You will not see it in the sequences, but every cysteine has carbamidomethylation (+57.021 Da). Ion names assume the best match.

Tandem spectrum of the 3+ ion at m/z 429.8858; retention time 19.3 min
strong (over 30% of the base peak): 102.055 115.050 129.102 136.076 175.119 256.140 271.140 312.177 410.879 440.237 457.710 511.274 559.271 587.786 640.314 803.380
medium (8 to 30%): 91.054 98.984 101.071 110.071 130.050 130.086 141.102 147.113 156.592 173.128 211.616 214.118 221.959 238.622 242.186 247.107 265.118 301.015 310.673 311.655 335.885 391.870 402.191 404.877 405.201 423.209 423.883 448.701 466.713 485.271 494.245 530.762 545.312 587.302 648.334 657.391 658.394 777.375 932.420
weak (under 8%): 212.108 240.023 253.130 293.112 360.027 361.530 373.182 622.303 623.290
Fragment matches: 101.07 [immonium Q], 102.06 [immonium E], 110.07 [immonium H], 136.08 [immonium Y], 156.59 [y2²⁺], 175.12 [y1], 212.11 [y3-NH3²⁺], 256.14 [y4²⁺], 265.12 [internal-EY-CO], 293.11 [internal-EY], 311.66 [y5-H2O²⁺], 312.18 [y2], 402.19 [y6²⁺], 423.21 [y3-NH3], 423.88 [p-H2O³⁺], 440.24 [y3], 457.71 [y7-H2O²⁺], 466.71 [y7²⁺], 485.27 [b3], 494.25 [y4-NH3], 511.27 [y4], 587.79 [y8²⁺], 622.30 [y5-H2O], 623.29 [y5-NH3], 640.31 [y5], 648.33 [b4], 777.38 [b5], 803.38 [y6], 932.42 [y7]
Top candidate: LK(gg)EYEAQHR 0.99
Molecular formula: C55H86N18O18 | Calculated monoisotopic mass: 1286.6367 Da | Precursor mass error: -0.9 ppm | Intensity explained: 57% | Cleavages seen: 8 of 8 | Observed mass: 1286.636 Da | Residues whose order the peaks leave open: none

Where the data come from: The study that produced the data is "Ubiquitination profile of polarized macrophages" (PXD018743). The material is from Mus musculus. Recorded for this sample: material: macrophages; treatment: lipopolysaccharide; extract: K-ε-GG ubiquitin remnant peptide enrichment. The proteins had been digested by trypsin. Fragment spectra were generated by HCD and measured on Q Exactive.